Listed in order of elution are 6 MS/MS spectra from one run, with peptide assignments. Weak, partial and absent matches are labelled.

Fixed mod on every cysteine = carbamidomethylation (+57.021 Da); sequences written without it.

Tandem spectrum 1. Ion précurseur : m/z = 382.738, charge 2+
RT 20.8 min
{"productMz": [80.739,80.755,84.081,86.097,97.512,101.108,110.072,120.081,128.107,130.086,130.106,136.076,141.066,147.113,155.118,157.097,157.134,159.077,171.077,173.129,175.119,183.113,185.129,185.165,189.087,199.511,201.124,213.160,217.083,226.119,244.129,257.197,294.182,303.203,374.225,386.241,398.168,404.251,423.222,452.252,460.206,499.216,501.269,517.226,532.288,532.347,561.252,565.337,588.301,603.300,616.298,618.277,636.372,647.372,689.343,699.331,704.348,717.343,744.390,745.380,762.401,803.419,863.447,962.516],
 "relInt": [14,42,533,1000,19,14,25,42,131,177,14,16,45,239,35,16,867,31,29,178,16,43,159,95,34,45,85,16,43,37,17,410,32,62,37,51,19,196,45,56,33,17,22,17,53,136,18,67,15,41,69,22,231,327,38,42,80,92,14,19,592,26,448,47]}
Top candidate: KALASFK, 80%
Ion assignments: 84.08 (imm K-NH3); 86.10 (imm L/I); 101.11 (a1); 120.08 (imm F); 130.09 (y1-NH3); 147.11 (y1); 183.11 (b2-NH3); 294.18 (y2); 374.23 (parent-NH3^2+); 452.25 (y4); 565.34 (y5); 636.37 (y6)

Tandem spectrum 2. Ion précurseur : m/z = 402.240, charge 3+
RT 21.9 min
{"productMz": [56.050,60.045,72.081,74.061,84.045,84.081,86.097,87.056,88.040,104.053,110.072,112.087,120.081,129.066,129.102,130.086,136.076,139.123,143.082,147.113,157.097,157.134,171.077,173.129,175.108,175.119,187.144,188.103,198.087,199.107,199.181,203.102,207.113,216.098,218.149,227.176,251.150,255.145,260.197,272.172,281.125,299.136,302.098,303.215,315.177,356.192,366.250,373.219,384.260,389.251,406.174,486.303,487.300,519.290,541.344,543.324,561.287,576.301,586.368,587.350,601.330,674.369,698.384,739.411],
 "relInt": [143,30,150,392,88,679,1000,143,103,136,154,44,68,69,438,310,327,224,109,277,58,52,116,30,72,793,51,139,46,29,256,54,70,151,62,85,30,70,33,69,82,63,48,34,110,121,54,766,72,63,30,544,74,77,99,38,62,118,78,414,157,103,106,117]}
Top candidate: unknown

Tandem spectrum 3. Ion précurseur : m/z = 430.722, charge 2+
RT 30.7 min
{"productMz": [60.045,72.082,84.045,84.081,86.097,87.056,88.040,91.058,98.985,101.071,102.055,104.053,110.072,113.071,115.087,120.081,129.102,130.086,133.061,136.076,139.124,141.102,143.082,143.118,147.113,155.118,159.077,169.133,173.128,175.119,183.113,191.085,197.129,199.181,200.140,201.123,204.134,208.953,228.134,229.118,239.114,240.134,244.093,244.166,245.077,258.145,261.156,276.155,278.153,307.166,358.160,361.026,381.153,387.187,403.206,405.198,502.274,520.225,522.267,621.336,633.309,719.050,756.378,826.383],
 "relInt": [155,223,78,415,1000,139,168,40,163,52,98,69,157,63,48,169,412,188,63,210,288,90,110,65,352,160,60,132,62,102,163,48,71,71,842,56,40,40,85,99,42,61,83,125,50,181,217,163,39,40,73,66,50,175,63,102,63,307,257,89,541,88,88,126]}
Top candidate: NILDEEK, 90%
Modifications: none
Chemical formula: C36H61N9O15
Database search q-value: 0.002
Protein match: RNA-binding protein (FUT82_05415, A0A0B7GU21)
Location: 6-12
Ion assignments: 84.05 (imm E-H2O); 84.08 (imm K-NH3); 86.10 (imm L/I); 87.06 (a1); 88.04 (imm D); 102.06 (imm E); 129.10 (y1-H2O); 130.09 (y1-NH3); 147.11 (y1); 200.14 (a2); 201.12 (internal LD-CO); 228.13 (b2); 229.12 (internal LD); 245.08 (internal DE); 258.15 (y2-H2O); 276.16 (y2); 358.16 (internal LDE); 387.19 (y3-H2O); 405.20 (y3); 520.23 (y4); 633.31 (y5)

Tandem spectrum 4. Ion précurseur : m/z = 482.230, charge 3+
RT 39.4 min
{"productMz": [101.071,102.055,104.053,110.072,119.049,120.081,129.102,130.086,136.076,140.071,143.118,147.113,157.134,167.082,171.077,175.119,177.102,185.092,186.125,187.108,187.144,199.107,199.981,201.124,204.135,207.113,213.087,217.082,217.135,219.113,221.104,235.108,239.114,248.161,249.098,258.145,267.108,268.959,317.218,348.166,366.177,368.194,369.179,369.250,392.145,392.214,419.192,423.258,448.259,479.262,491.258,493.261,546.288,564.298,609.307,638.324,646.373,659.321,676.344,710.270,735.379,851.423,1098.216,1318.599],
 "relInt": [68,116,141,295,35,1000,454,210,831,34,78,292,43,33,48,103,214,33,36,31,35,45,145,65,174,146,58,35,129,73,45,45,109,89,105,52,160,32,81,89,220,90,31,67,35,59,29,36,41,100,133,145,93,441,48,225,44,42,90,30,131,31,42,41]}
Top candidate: no peptide assigned
Some peaks fit a peptide that may have been co-isolated: EHVLQYNNMLGK (3+, m/z 482.58): 147.11 (y1); 204.14 (y2); 267.11 (b2); 317.22 (y3); 366.18 (b3); 448.26 (y4); 479.26 (b4); 676.34 (y6)

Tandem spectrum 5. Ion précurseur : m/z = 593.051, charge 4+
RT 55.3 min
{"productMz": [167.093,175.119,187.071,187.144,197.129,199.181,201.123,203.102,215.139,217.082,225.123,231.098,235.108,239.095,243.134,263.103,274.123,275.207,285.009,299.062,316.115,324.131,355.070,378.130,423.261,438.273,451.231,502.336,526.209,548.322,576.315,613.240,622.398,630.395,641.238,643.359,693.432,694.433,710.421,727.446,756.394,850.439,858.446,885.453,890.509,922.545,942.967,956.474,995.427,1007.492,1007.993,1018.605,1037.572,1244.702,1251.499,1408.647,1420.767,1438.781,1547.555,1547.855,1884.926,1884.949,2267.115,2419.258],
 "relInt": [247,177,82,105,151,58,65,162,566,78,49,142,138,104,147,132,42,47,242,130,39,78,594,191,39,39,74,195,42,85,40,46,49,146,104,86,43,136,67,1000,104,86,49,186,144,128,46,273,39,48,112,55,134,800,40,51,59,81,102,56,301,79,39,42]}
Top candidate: no confident match

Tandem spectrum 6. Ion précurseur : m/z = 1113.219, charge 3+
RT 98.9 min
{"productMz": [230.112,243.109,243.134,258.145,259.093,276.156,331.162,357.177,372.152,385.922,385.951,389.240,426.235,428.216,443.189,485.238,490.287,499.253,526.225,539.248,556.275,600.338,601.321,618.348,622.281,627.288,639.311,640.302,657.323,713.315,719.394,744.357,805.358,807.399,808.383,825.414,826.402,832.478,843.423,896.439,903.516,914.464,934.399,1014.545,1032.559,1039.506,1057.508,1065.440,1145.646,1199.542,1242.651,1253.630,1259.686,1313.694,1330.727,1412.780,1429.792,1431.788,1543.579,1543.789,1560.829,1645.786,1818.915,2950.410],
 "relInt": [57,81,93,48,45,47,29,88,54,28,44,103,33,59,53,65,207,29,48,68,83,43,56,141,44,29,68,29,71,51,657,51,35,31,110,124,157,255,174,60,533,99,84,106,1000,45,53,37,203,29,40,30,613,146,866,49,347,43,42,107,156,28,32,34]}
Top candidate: NTIPFSPVYSGNGFVAYIRAEGTERYLCR, 60%
Ion assignments: 426.24 (b4); 499.25 (y7^2+); 556.28 (b5-NH3); 896.44 (y6)

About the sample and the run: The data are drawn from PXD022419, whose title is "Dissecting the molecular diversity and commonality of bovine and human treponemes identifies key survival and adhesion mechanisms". Experimental condition: organism: Treponema phagedenis; material: cell pellet. Cleaved with trypsin. Mass spectrometer: Q Exactive.